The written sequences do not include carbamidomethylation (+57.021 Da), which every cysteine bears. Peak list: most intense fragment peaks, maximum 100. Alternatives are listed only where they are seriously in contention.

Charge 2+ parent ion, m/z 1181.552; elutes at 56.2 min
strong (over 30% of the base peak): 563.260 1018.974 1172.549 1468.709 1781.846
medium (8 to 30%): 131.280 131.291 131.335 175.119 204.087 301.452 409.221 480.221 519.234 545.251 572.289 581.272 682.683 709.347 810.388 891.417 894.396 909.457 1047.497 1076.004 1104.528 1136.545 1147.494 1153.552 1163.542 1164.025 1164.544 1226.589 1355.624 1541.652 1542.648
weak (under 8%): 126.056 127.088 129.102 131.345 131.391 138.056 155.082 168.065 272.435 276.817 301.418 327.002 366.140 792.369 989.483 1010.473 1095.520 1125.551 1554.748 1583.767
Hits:
1. GPGGGPGTPTDLETSEVTHYSFR (secure)
Modified residues: none; Elemental formula: C102H152N28O37; Theoretical neutral mass: 2361.0873 Da; Bonds covered: 17 of 22; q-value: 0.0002; Species: Danio rerio; Measured neutral mass: 2361.089 Da; Order not fixed by the main ion series: G1-P2, P6-G7, P9-T10, S15-E16, S21-F22
Ions assigned: y(1) = 175.119; y(3) = 409.221; y(4) = 572.289; y(5) = 709.347; y(6) = 810.388; y(7) = 909.457; y(9) = 1125.551; y(10) = 1226.589; y(11) = 1355.624; y(12) = 1468.709; y(13)²⁺ = 792.369; y(15) = 1781.846; y(15)²⁺ = 891.417; y(18)²⁺ = 1018.974; y(19)²⁺ = 1047.497; y(20)²⁺ = 1076.004; y(21)²⁺ = 1104.528; b(2) = 155.082; b(7) = 480.221; b(8) = 581.272; b(11) = 894.396; b(13) = 1136.545; y(18)-NH3²⁺ = 1010.473; y(21)-H2O²⁺ = 1095.520; b(8)-H2O = 563.260; b(12)-H2O = 989.483; a(2) = 127.088; prec-H2O²⁺ = 1172.549

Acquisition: The biological material was derived from Danio rerio. Sample conditions: material: gastrointestinal tract. Proteins were cut into peptides with trypsin. Instrument = Q Exactive HF; fragmentation = HCD.